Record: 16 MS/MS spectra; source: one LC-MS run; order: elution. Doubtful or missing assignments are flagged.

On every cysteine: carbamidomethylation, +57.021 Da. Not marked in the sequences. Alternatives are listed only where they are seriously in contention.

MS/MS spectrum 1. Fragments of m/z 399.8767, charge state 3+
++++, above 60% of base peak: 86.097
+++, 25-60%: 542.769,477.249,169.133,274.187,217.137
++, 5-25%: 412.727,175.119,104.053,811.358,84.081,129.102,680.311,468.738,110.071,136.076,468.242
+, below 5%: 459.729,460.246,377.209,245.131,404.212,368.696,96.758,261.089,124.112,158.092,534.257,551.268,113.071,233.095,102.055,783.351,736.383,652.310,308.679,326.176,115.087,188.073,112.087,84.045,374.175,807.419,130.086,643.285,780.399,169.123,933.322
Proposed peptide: IMEAHRGEVR
Confidence in the match: 99%
Fragment annotation:
  175.119 y1+
  274.187 y2+
  460.246 y4+
  308.679 y5++
  377.209 y6++
  412.727 y7++
  477.249 y8++
  542.769 y9++
  245.131 b2+
  374.175 b3+
  158.092 y1-NH3+
  736.383 y6-NH3+
  368.696 y6-NH3++
  807.419 y7-NH3+
  404.212 y7-NH3++
  468.242 y8-H2O++
  468.738 y8-NH3++
  534.257 y9-NH3++
  217.137 a2+
  233.095 internal ME-CO
  261.089 internal ME
  84.045 immonium E-H2O
  86.097 immonium L/I
  102.055 immonium E
  104.053 immonium M
  110.071 immonium H
  112.087 immonium R-NH3

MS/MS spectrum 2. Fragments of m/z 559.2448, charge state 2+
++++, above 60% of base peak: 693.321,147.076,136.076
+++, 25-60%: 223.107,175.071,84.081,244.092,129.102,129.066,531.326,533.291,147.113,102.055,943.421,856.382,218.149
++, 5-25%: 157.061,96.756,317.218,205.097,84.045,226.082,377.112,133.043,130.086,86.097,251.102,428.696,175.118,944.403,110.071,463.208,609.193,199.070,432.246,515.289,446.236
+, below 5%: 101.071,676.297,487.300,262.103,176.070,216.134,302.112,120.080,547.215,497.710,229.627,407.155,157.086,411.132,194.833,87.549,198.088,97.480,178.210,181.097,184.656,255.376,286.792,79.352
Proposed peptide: SSSYCTDVAK
Confidence in the match: 99%
Fragment annotation:
  147.113 y1+
  218.149 y2+
  317.218 y3+
  432.246 y4+
  533.291 y5+
  693.321 y6+
  856.382 y7+
  428.696 y7++
  943.421 y8+
  175.071 b2+
  262.103 b3+
  129.102 y1-H2O+
  130.086 y1-NH3+
  676.297 y6-NH3+
  463.208 y8-H2O++
  157.061 b2-H2O+
  244.092 b3-H2O+
  407.155 b4-H2O+
  147.076 a2+
  223.107 internal SY-CO
  251.102 internal SY
  377.112 internal CTD
  411.132 internal SYC
  84.081 immonium K-NH3
  133.043 immonium C(cam)
  136.076 immonium Y

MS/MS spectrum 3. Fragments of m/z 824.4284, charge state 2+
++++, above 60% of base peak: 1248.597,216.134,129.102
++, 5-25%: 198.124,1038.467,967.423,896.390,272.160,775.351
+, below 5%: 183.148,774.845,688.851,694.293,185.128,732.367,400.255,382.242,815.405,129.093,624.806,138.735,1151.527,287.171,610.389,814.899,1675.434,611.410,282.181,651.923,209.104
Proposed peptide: LASKPIAATTSASNCR
Confidence in the match: 99%
Fragment annotation:
  694.293 y6+
  896.390 y8+
  967.423 y9+
  1038.467 y10+
  1248.597 y12+
  624.806 y12++
  688.851 y13++
  732.367 y14++
  185.128 b2+
  272.160 b3+
  400.255 b4+
  610.389 b6+
  382.242 b4-H2O+
  198.124 internal SK-H2O
  216.134 internal SK
  282.181 internal PIA
  287.171 internal ASK

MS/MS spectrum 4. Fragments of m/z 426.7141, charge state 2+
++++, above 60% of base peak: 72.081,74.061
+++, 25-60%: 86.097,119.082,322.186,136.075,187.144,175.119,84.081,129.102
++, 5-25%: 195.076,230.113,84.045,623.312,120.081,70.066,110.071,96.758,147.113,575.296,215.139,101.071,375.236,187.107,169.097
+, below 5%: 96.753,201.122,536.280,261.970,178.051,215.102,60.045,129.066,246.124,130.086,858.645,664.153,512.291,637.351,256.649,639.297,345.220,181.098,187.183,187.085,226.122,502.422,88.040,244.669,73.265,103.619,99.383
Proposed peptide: TQSVDFR
Confidence in the match: 80%
Fragment annotation:
  175.119 y1+
  322.186 y2+
  536.280 y4+
  623.312 y5+
  230.113 b2+
  74.061 a1+
  60.045 immonium S
  72.081 immonium V
  84.045 immonium Q-NH3
  88.040 immonium D
  101.071 immonium Q
  120.081 immonium F

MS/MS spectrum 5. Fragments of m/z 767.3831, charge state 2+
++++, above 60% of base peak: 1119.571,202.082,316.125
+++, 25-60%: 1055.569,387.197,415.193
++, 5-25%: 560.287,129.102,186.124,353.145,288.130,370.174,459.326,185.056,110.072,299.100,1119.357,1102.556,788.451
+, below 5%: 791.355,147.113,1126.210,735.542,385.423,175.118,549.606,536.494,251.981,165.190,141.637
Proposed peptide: SNNVPSM(+15.99)DVDALKK
Confidence in the match: 90%
Fragment annotation:
  147.113 y1+
  459.326 y4+
  788.451 y7+
  1119.571 y10+
  560.287 y10++
  202.082 b2+
  316.125 b3+
  415.193 b4+
  129.102 y1-H2O+
  1055.569 y10-CH4SO+
  185.056 b2-NH3+
  299.100 b3-NH3+
  288.130 a3+
  387.197 a4+

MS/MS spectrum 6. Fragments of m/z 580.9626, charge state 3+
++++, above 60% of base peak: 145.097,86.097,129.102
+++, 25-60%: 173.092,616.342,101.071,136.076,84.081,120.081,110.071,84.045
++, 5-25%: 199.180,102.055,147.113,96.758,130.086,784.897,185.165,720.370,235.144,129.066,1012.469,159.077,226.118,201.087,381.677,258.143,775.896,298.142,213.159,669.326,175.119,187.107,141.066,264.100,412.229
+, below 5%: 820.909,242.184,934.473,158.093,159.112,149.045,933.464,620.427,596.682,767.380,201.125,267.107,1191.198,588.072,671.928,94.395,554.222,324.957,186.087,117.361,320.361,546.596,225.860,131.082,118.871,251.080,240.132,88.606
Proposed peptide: TAESVLKDLDEQHQK
Confidence in the match: 90%
Fragment annotation:
  147.113 y1+
  412.229 y3+
  669.326 y5+
  1012.469 y8+
  720.370 y12++
  784.897 y13++
  173.092 b2+
  129.102 y1-H2O+
  130.086 y1-NH3+
  258.143 y2-NH3+
  775.896 y13-H2O++
  145.097 a2+
  159.112 internal SV-CO
  185.165 internal VL-CO
  187.107 internal SV
  201.087 internal AE
  213.159 internal VL
  242.184 internal LK
  84.045 immonium E-H2O
  84.081 immonium K-NH3
  86.097 immonium L/I
  101.071 immonium Q
  102.055 immonium E
  110.071 immonium H

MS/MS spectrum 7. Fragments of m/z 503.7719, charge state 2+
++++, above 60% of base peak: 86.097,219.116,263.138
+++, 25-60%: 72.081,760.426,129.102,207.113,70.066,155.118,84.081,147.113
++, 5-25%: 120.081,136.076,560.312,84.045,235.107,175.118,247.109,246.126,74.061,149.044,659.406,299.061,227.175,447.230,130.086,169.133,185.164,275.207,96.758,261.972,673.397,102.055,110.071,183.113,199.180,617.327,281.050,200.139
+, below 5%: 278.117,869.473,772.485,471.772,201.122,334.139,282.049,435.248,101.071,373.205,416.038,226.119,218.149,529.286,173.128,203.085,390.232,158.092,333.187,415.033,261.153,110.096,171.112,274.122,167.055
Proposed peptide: M(+15.99)VSILNTGR
Confidence in the match: 99%
Fragment annotation:
  175.118 y1+
  333.187 y3+
  673.397 y6+
  760.426 y7+
  247.109 b2+
  334.139 b3+
  447.230 b4+
  560.312 b5+
  158.092 y1-NH3+
  183.113 b2-CH4SO+
  219.116 a2+
  471.772 parent-CH4SO++
  72.081 immonium V
  74.061 immonium T
  86.097 immonium L/I

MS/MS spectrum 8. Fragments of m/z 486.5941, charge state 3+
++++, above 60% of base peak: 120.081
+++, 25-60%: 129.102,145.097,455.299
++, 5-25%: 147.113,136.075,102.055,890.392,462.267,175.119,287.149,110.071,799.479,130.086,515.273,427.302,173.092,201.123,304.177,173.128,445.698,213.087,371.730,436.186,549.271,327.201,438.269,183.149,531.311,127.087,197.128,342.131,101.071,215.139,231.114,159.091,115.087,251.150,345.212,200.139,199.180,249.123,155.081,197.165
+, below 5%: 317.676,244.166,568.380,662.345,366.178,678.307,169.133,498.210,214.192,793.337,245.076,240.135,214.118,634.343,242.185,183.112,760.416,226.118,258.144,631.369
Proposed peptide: KLNVIPDELCEK
Confidence in the match: 99%
Fragment annotation:
  147.113 y1+
  436.186 y3+
  549.271 y4+
  678.307 y5+
  793.337 y6+
  890.392 y7+
  445.698 y7++
  242.185 b2+
  455.299 b4+
  568.380 b5+
  129.102 y1-H2O+
  130.086 y1-NH3+
  258.144 y2-H2O+
  438.269 b4-NH3+
  214.192 a2+
  427.302 a4+
  327.201 internal LNV
  342.131 internal PDE
  102.055 immonium E

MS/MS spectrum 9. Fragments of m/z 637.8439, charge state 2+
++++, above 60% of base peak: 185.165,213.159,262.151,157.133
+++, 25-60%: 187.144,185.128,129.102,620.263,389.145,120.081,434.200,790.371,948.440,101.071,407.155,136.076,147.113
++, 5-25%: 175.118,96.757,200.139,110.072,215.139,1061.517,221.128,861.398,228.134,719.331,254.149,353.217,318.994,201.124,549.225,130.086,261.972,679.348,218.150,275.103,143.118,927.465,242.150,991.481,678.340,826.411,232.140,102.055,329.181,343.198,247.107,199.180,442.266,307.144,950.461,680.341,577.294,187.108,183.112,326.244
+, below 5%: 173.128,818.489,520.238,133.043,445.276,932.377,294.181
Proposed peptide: ALVDGM(+15.99)NLVQAK
Confidence in the match: 90%
Fragment annotation:
  147.113 y1+
  218.150 y2+
  445.276 y4+
  991.481 y9+
  185.128 b2+
  129.102 y1-H2O+
  130.086 y1-NH3+
  200.139 y2-H2O+
  201.124 y2-NH3+
  329.181 y3-NH3+
  157.133 a2+
  101.071 immonium Q

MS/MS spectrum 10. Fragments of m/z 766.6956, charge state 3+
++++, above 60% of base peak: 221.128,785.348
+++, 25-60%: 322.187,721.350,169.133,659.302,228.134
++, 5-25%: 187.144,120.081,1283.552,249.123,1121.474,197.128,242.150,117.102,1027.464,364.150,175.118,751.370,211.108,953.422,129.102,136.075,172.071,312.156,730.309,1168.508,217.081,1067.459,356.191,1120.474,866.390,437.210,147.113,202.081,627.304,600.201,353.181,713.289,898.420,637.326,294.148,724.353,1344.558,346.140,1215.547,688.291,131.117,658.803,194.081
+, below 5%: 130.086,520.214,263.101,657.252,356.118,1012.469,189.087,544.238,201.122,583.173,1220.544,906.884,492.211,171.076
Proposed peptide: VQQLQEDIESTTSDYEREK
Confidence in the match: 90%
Fragment annotation:
  147.113 y1+
  724.353 y5+
  1027.464 y8+
  1215.547 y10+
  228.134 b2+
  356.191 b3+
  129.102 y1-H2O+
  130.086 y1-NH3+
  906.884 y15-NH3++
  211.108 b2-NH3+
  136.075 immonium Y
Apparently also in the isolation window: TFDTNSDNSIDFR [z=2] - y1+ 175.118, b2+ 249.123, y2+ 322.187, b3+ 364.150, y3+ 437.210, y5+ 637.326, y6+ 751.370, y11+ 1283.552

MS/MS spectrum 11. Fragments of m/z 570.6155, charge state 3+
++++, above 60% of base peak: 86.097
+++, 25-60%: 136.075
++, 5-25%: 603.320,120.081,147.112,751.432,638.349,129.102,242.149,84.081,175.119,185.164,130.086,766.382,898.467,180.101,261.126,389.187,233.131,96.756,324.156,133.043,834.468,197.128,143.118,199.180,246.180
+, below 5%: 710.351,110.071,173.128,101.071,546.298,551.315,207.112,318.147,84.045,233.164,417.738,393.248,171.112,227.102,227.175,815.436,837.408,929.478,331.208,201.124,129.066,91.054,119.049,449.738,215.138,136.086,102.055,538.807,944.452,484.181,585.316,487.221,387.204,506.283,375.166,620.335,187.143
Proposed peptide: LICPPEYAYGSQGVR
Confidence in the match: 99%
Fragment annotation:
  175.119 y1+
  331.208 y3+
  546.298 y5+
  603.320 y6+
  766.382 y7+
  227.175 b2+
  387.204 b3+
  710.351 b6+
  944.452 b8+
  199.180 a2+
  227.102 internal PE
  324.156 internal PPE
  484.181 internal CPPE
  487.221 internal PPEY
  84.045 immonium E-H2O
  86.097 immonium L/I
  101.071 immonium Q
  102.055 immonium E
  133.043 immonium C(cam)
  136.075 immonium Y
Apparently also in the isolation window: AGIM(+15.99)LSGTFVK [z=2] - b2+ 129.066, y1+ 147.112, b3+ 242.149, y2+ 246.180, b4+ 389.187, y3+ 393.248, y5+ 551.315, y6+ 638.349, y7+ 751.432, y8+ 898.467

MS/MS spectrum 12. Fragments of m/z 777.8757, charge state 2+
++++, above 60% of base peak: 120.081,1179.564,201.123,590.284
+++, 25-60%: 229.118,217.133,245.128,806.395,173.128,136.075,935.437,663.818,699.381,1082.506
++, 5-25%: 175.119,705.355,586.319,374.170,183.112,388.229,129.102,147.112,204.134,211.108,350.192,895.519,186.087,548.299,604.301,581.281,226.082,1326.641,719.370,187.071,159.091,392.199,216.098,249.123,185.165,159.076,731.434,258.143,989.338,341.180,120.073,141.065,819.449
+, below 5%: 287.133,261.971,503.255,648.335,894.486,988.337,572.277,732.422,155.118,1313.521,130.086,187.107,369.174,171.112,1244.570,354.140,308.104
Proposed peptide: EVFPFETTTDNVR
Confidence in the match: 99%
Fragment annotation:
  175.119 y1+
  388.229 y3+
  503.255 y4+
  604.301 y5+
  705.355 y6+
  806.395 y7+
  935.437 y8+
  1082.506 y9+
  1179.564 y10+
  590.284 y10++
  1326.641 y11+
  663.818 y11++
  229.118 b2+
  581.281 y10-H2O++
  211.108 b2-H2O+
  201.123 a2+
  217.133 internal FP-CO
  245.128 internal FP
  374.170 internal PFE
  392.199 internal FPF
  120.081 immonium F

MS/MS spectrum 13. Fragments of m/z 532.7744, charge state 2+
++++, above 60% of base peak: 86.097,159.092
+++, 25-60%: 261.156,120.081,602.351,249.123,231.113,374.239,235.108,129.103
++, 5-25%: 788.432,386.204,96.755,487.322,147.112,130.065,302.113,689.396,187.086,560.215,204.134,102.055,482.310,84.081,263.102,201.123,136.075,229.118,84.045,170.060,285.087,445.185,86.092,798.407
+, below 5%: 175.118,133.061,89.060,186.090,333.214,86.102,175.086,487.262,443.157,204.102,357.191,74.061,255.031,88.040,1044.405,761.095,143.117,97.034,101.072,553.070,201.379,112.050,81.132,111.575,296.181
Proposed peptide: EFWDILGGK
Confidence in the match: 99%
Fragment annotation:
  147.112 y1+
  204.134 y2+
  261.156 y3+
  374.239 y4+
  487.322 y5+
  602.351 y6+
  788.432 y7+
  129.103 y1-H2O+
  386.204 y7-NH3++
  445.185 b3-H2O+
  560.215 b4-H2O+
  102.055 a1+
  249.123 a2+
  201.123 internal DI-CO
  229.118 internal DI
  302.113 internal WD
  84.045 immonium E-H2O
  84.081 immonium K-NH3
  86.097 immonium L/I
  88.040 immonium D
  120.081 immonium F
  159.092 immonium W

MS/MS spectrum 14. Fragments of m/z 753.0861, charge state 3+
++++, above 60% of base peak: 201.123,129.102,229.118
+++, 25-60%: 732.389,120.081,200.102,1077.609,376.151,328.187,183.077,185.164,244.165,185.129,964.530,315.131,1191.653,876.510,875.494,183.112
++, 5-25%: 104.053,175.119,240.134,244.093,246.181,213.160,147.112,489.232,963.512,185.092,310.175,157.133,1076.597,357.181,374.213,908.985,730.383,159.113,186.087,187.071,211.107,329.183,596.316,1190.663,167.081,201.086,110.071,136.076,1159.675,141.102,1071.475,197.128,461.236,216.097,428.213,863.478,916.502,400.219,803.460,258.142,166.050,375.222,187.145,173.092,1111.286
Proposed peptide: EVVIANSGSIQLDKPFIAEKV
Confidence in the match: 90%
Fragment annotation:
  246.181 y2+
  375.222 y3+
  803.460 y7+
  1159.675 y10+
  908.985 y17++
  229.118 b2+
  328.187 b3+
  211.107 b2-H2O+
  310.175 b3-H2O+
  201.123 a2+
  240.134 internal GSI-H2O
  258.142 internal GSI
  329.183 internal SIQ
  461.236 internal FIAE
  120.081 immonium F

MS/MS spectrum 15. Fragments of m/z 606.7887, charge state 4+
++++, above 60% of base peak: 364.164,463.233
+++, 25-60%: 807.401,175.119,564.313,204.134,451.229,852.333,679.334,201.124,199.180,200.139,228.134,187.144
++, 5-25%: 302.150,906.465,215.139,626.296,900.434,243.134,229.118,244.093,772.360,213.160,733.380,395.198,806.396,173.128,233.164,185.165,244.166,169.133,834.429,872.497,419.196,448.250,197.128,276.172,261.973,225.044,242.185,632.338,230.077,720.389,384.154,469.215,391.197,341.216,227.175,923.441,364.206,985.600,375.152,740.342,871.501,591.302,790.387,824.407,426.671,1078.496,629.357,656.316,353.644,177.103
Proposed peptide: FKDSSGDDIIKLSYDNYVCGK
Confidence in the match: 90%
Fragment annotation:
  204.134 y2+
  364.164 y3+
  463.233 y4+
  626.296 y5+
  740.342 y6+
  276.172 b2+
  391.197 b3+
  852.333 b8+
  426.671 b8++
  1078.496 b10+

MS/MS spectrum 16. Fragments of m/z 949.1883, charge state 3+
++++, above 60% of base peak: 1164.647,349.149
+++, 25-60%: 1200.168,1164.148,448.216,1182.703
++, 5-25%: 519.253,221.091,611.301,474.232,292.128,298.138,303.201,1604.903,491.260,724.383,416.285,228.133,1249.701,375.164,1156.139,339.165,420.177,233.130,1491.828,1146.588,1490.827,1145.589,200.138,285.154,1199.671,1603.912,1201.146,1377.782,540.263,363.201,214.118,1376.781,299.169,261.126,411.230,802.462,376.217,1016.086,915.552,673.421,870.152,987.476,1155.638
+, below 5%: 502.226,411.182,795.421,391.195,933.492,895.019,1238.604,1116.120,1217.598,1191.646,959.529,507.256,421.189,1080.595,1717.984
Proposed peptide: GYQVAPAELEAILNGHPAVLESAVIGVK
Confidence in the match: 90%
Fragment annotation:
  303.201 y3+
  416.285 y4+
  673.421 y7+
  802.462 y8+
  915.552 y9+
  1182.703 y12+
  1376.781 y14+
  1490.827 y15+
  1603.912 y16+
  1164.148 y23++
  1199.671 y24++
  221.091 b2+
  349.149 b3+
  448.216 b4+
  519.253 b5+
  1155.638 y23-NH3++
  502.226 b5-NH3+
  491.260 a5+
  285.154 internal LNG
  298.138 internal PAE
  299.169 internal QVA
  391.195 internal YQV
  540.263 internal PAELE
  611.301 internal PAELEA
  1156.139 y23-NH3++ isotope
  1377.782 y14+ isotope
  1491.828 y15+ isotope
  1604.903 y16+ isotope

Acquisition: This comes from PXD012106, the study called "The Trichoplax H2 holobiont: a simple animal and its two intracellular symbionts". The sample was prepared from Trichoplax sp. H2. Recorded for this sample: material: whole animals. Cleaved with trypsin. The instrument was Q Exactive, and the fragmentation method was HCD.